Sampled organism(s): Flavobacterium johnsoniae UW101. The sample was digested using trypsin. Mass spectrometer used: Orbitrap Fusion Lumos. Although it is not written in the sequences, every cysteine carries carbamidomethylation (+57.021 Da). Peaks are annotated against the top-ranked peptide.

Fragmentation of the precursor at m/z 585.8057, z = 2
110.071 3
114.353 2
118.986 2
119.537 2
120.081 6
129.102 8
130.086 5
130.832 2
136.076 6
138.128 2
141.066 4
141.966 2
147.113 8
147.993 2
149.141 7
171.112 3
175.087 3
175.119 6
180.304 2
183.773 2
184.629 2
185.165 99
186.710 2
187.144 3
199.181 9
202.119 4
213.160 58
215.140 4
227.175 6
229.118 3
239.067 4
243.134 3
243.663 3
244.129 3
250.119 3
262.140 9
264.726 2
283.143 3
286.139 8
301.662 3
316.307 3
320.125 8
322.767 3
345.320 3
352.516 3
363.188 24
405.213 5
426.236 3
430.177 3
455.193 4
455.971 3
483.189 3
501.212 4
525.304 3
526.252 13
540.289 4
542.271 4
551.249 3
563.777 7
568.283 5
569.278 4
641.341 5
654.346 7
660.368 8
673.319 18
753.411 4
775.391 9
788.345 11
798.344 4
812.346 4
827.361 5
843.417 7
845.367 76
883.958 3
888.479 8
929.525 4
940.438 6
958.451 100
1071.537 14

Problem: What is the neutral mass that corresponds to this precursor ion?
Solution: A neutral mass of 1169.597 Da follows from (m/z − 1.00728) × 2.

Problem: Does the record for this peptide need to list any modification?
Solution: No, none to report.

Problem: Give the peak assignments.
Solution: 147.11 = y1+ +K, 262.14 = y2+ +D, 363.19 = y3+ +T, 526.25 = y4+ +Y, 673.32 = y5+ +F, 788.35 = y6+ +D, 845.37 = y7+ +G, 958.45 = y8+ +L, 1071.54 = y9+ +L, 213.16 = b2+ +VL, 129.10 = y1-H2O+, 130.09 = y1-NH3+, 244.13 = y2-H2O+, 827.36 = y7-H2O+, 940.44 = y8-H2O+, 185.17 = a2+, 171.11 = internal LG, 199.18 = internal LL-CO, 227.18 = internal LL, 286.14 = internal LGD, 320.13 = internal GDF, 483.19 = internal GDFY, 120.08 = immonium F, 136.08 = immonium Y

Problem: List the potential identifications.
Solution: VLLGDFYTDK
Match probability: 99%

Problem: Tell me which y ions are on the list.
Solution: y1, y2, y3, y4, y5, y6, y7, y8 and y9.

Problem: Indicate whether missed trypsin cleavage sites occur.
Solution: None.

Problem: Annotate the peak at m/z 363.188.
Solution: It is y3+ at m/z 363.188: the last 3 residues (TDK), charge 1+.

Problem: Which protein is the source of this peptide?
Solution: Sulfite reductase (Ferredoxin) (Fjoh_1504, A5FJT6), residues 333 to 342.